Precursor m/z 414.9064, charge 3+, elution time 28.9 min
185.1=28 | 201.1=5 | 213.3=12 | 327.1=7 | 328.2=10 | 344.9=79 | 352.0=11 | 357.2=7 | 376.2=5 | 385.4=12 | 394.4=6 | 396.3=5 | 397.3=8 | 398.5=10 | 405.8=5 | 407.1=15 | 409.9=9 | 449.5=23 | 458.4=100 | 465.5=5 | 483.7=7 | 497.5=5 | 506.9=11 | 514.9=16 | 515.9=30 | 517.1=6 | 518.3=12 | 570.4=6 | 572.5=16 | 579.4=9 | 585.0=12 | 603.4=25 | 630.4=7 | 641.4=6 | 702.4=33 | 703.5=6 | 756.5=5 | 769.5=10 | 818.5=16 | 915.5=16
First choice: VLDPDGKGSVKK
Certainty: 99%
Chemical formula: C54H95N15O18 | Calculated mass: 1241.6980 Da | Precursor mass error: -0.5 ppm | Cleavages seen: 5 of 11 | Protein: Myosin regulatory light chain 11 (MYL11, A0A6J0V8L8) | Location: 107-118 | Taxon: Pogona vitticeps | Measured neutral mass: 1241.697 Da | Residues whose order the peaks leave open: D5-K7, G8-K12
Peak labels:
185.1=28 [a2] | 201.1=5 [?] | 213.3=12 [b2] | 327.1=7 [?] | 328.2=10 [b3] | 344.9=79 [?] | 352.0=11 [?] | 357.2=7 [y3-17] | 376.2=5 [?] | 385.4=12 [?] | 394.4=6 [?] | 396.3=5 [?] | 397.3=8 [a4] | 398.5=10 [?] | 405.8=5 [?] | 407.1=15 [?] | 409.9=9 [y8^2+] | 449.5=23 [y9-18^2+] | 458.4=100 [y9^2+] | 465.5=5 [?] | 483.7=7 [?] | 497.5=5 [?] | 506.9=11 [y10-18^2+] | 514.9=16 [?] | 515.9=30 [y10^2+] | 517.1=6 [?] | 518.3=12 [y5] | 570.4=6 [?] | 572.5=16 [y11^2+] | 579.4=9 [?] | 585.0=12 [?] | 603.4=25 [?] | 630.4=7 [?] | 641.4=6 [?] | 702.4=33 [?] | 703.5=6 [?] | 756.5=5 [?] | 769.5=10 [?] | 818.5=16 [y8] | 915.5=16 [y9]

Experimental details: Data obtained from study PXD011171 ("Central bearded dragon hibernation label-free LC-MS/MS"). Sample origin: Pogona vitticeps. The study profiles transcriptome and proteome changes across the hibernation season in a reptile, the central bearded dragon. Brain, heart and skeletal muscle were taken from three male animals per time point; proteomics compared late hibernation with 2 months post-arousal using label-free quantification. The enzyme used for digestion was trypsin. Instrument = Orbitrap Fusion Lumos. Fragment masses are of low resolution, good to about 0.5 m/z.